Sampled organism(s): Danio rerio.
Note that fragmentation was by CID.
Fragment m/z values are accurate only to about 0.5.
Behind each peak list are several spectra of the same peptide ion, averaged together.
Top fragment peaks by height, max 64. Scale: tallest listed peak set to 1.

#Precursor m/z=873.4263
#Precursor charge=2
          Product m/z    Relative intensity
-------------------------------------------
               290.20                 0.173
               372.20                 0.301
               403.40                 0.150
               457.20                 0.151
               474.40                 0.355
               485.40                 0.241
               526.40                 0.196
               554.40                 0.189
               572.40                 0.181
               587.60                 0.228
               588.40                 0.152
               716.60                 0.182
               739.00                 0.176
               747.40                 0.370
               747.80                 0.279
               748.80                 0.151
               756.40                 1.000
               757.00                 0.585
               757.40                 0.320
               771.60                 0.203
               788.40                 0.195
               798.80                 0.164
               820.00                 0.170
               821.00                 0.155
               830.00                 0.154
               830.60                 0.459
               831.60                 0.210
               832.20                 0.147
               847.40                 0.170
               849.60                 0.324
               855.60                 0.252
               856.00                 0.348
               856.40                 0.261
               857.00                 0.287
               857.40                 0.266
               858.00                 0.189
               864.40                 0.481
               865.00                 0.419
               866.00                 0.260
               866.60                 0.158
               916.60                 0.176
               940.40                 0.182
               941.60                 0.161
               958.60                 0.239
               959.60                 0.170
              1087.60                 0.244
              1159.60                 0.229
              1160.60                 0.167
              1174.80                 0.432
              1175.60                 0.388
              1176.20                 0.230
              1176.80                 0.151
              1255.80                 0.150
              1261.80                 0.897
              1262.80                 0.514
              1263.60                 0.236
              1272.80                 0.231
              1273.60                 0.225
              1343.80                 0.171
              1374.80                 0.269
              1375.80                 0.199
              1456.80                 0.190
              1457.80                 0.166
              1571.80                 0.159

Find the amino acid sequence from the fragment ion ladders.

The uncharged mass of the precursor at m/z 873.4263 (2+) is 1744.838 Da.

y ions, from the C-terminus, starting at water plus a proton (19.018):
y2 290.20: +271.18 = a gap, perhaps D + R
y3 403.40: +113.20 = L/I
y4 474.40: +71.00 = A
y5 587.60: +113.20 = L/I
y6 716.60: +129.00 = E
y7 830.60: +114.00 = N
y8 958.60: +128.00 = K/Q
y9 1087.60: +129.00 = E
y10 1174.80: +87.20 = S
y11 1261.80: +87.00 = S
y12 1374.80: +113.00 = L/I
MH+ - last y ion: 371.05 = a gap, not read here

Reading from the N-terminal end, the b series starts at a proton (1.007):
b? 372.20: +371.19 = a gap, not read here
b? 485.40: +113.20 = L/I
b? 572.40: +87.00 = S
b? 788.40: +216.00 = a gap, perhaps C + L/I, or D + T, or E + S
b? 916.60: +128.20 = K/Q
b? 1159.60: +243.00 = a gap, perhaps D + K/Q, or E + N, or G + W, or R + S
b? 1272.80: +113.20 = L/I
b? 1343.80: +71.00 = A
b? 1456.80: +113.00 = L/I
b? 1571.80: +115.00 = D
Gap from the last b ion to MH+ - H2O: 156.03 = R

Reading, N- to C-terminus: (371.19 Da)LSSE(K/Q)NELALDR (unresolved stretches are given as masses). Any L could be I.

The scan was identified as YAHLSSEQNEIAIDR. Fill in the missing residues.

371.19 = YAH (calculated 371.159)
Peptide mass: 1744.838 Da (calculated).

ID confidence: almost certain
Peak annotations:
290.20 → y2
372.20 → b3
403.40 → y3
474.40 → y4
485.40 → b4
554.40 → b5-H2O
572.40 → b5
587.60 → y5
716.60 → y6
756.40 → y13²⁺
788.40 → b7
830.60 → y7
831.60 → y7 M+1
864.40 → p-H2O²⁺
916.60 → b8
958.60 → y8
959.60 → y8 M+1
1087.60 → y9
1159.60 → b10
1160.60 → b10 M+1
1174.80 → y10
1261.80 → y11
1262.80 → y11 M+1
1272.80 → b11
1343.80 → b12
1374.80 → y12
1375.80 → y12 M+1
1456.80 → b13
1457.80 → b13 M+1
1571.80 → b14